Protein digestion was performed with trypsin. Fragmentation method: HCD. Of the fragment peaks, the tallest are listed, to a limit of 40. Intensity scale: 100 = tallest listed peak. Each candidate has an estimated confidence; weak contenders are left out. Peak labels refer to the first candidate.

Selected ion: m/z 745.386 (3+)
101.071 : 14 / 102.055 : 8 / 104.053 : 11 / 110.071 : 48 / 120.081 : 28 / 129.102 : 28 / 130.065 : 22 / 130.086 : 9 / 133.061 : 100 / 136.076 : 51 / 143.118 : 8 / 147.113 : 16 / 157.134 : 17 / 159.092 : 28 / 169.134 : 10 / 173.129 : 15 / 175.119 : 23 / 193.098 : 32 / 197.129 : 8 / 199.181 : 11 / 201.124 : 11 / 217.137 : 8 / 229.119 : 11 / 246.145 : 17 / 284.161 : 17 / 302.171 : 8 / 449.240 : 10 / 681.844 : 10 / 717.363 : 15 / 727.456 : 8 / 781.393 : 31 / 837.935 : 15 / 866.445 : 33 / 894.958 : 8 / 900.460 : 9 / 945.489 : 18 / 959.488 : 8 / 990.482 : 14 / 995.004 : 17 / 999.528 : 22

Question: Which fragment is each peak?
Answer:
* 133.061 = y1 +N
* 246.145 = y2 +L
* 302.171 = b3 +STI
* 449.240 = b4 +F
* 900.460 = b8
* 999.528 = b9 +V
* 681.844 = b12^2 +PEH
* 717.363 = b13^2 +A
* 781.393 = b14^2 +Q
* 837.935 = b15^2 +L
* 866.445 = b16^2 +G
* 959.488 = b17^2 +W
* 995.004 = b18^2 +A
* 229.119 = y2-NH3
* 284.161 = b3-H2O
* 169.134 = internal VP-CO
* 197.129 = internal VP
* 101.071 = immonium Q
* 102.055 = immonium E
* 110.071 = immonium H
* 120.081 = immonium F
* 159.092 = immonium W

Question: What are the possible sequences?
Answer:
#1 STIFVQSHVPEHAQLGWALN [firm]

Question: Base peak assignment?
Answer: m/z 133.061 is identified as y1, representing the last residue (N), charge 1+.

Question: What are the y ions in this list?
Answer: y1 and y2.

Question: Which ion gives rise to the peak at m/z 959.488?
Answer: That peak, m/z 959.488, is b17^2: the first 17 residues (STIFVQSHVPEHAQLGW), charge 2+.

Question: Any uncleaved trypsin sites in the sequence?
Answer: None present.